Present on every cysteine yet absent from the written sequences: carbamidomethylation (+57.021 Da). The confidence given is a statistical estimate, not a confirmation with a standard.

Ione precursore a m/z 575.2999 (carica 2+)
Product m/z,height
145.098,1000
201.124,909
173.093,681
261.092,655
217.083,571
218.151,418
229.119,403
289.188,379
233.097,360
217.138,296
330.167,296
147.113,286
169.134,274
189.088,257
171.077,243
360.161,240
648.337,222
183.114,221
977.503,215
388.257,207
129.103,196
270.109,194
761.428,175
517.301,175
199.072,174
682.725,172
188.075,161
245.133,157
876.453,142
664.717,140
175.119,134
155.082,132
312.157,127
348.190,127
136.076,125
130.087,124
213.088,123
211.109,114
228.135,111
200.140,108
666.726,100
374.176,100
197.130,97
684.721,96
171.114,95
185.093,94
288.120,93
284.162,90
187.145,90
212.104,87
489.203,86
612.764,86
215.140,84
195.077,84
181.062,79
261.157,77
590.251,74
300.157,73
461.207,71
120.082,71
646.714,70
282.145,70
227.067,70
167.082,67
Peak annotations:
129.103,y1-H2O+
130.087,y1-NH3+
145.098,a2+
147.113,y1+
155.082,b2-H2O+
173.093,b2+
200.140,y2-H2O+
201.124,y2-NH3+
218.151,y2+
270.109,internal-ATD-H2O
282.145,internal-EVA-H2O
288.120,internal-ATD
289.188,y3+
300.157,internal-EVA
312.157,internal-TDL-H2O
330.167,internal-TDL
360.161,internal-DLM
374.176,internal-LME
388.257,y4+
461.207,internal-TDLM
489.203,internal-DLME
517.301,y5+
648.337,y6+
761.428,y7+
876.453,y8+
977.503,y9+
Assignment: TATDLMEVAAK
Posterior probability: 0.99
Also possible: none close
PTMs: none | Theoretical neutral mass: 1148.5747 Da | Explained intensity: 51% | Bonds covered: 9 of 10 | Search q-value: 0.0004 | Measured neutral mass: 1148.585 Da | Order taken from the database: T1-A2

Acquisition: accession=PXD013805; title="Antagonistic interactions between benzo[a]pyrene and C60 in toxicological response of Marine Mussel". The specimen is from Mytilus galloprovincialis. Experimental condition: material: digestive gland. The digestion used trypsin. Acquired on LTQ Orbitrap Velos.